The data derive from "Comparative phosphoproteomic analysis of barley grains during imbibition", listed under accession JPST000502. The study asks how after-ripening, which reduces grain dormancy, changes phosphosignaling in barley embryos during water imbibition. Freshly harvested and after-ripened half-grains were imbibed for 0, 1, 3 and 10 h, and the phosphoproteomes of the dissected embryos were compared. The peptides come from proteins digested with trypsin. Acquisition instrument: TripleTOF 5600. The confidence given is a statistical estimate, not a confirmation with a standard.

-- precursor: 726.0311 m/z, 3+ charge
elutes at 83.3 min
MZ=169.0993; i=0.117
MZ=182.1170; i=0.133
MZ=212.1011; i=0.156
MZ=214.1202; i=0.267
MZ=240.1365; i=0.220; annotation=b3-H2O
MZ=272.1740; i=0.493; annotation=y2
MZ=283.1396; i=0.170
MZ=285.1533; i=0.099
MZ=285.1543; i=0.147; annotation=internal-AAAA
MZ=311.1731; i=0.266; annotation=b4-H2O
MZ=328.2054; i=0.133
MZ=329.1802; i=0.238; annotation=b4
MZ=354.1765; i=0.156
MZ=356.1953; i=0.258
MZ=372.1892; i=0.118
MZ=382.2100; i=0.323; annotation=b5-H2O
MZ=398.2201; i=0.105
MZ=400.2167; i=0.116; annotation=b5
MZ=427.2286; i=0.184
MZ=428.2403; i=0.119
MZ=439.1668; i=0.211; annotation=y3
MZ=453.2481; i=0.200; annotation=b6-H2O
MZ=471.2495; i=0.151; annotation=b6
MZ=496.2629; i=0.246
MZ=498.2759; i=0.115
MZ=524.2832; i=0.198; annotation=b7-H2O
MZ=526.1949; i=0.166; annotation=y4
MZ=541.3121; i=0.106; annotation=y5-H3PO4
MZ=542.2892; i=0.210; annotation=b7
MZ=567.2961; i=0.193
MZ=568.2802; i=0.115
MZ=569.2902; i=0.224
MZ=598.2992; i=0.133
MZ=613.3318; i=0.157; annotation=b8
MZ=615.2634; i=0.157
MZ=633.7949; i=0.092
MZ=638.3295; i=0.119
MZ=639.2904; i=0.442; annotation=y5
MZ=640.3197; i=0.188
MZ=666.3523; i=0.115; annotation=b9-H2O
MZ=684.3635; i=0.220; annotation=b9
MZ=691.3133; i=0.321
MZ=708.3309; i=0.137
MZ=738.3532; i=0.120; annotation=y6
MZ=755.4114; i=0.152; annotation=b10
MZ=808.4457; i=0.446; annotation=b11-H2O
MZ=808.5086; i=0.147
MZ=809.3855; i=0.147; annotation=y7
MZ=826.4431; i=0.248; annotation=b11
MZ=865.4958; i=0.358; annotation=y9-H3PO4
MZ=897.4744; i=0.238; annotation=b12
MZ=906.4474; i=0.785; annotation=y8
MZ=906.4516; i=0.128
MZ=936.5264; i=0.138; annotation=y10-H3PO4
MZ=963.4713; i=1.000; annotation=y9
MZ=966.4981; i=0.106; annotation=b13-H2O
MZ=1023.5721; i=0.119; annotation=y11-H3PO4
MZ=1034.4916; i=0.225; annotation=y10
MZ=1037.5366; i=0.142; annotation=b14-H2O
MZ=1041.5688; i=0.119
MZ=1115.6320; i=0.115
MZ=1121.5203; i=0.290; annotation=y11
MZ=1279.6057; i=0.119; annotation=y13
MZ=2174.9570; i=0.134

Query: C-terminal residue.
Arginine [R].

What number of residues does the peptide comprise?
25 amino acid residues.

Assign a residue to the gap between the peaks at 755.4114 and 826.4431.
With a residue mass of 71.0371, alanine (A) matches the gap of 71.0317.

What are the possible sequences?
ASVAAAAAAAAASASAGPAVLSS[+79.9663]PR
Estimated probability: 98%
Could also be: nothing close

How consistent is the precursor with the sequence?
The m/z should be 726.0301 in theory, so the error is +1.4 ppm.

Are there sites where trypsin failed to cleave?
No missed sites.

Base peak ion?
At m/z 963.4713 the ion is y9, which denotes the last 9 residues (GPAVLSSPR), charge 1+.